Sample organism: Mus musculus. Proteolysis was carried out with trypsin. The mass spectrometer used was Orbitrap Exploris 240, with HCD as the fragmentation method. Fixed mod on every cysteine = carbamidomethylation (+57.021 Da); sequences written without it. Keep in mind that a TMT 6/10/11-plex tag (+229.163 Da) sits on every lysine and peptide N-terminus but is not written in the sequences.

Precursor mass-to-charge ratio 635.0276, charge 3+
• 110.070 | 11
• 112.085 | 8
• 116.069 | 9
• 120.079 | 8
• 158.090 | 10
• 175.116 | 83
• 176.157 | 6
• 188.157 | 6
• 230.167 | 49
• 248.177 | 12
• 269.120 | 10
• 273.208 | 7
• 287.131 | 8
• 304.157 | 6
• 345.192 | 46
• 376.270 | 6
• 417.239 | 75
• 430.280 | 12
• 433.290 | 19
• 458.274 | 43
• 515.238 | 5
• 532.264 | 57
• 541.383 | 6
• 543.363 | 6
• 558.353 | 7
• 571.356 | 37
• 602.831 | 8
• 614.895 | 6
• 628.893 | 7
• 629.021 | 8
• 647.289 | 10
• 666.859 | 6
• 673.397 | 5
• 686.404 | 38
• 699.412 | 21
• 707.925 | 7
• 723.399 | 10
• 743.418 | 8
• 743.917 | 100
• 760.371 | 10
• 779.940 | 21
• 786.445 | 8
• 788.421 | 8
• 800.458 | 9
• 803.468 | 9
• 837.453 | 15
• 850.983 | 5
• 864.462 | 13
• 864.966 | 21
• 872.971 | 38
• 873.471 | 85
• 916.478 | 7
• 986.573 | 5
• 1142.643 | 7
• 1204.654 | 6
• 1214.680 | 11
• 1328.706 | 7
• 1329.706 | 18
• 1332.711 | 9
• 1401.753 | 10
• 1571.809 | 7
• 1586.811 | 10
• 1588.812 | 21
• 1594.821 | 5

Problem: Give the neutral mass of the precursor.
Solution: (m/z − 1.00728) × 3 = 1902.061 Da.

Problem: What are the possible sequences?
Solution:
1) DLLQSKIDDLER	confident, 99%

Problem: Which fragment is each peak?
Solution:
* 112.09 = imm R-NH3
* 158.09 = y1-NH3
* 175.12 = y1
* 230.17 = cleaved tag
* 287.13 = y2-NH3
* 304.16 = y2
* 345.19 = b1
* 417.24 = y3
* 430.28 = a2
* 458.27 = b2
* 515.24 = y4-NH3
* 532.26 = y4
* 543.36 = a3
* 571.36 = b3
* 602.83 = y8++
* 628.89 = b7++
* 629.02 = p-H2O+++
* 647.29 = y5
* 666.86 = y9++
* 673.40 = int. SKID
* 686.40 = b8++
* 699.41 = b4
* 723.40 = y10++
* 743.92 = b9++
* 760.37 = y6
* 779.94 = y11++
* 786.45 = b5
* 800.46 = b10++
* 1204.65 = y8
* 1332.71 = y9

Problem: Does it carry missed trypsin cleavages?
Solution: The enzyme failed to cut after K6, giving a count of 1.

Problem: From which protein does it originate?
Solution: Neuronal pentraxin-1 (Nptx1, Q62443), residues 164 to 175.

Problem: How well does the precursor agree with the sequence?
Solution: Calculated m/z: 635.0349; error: -11.5 ppm.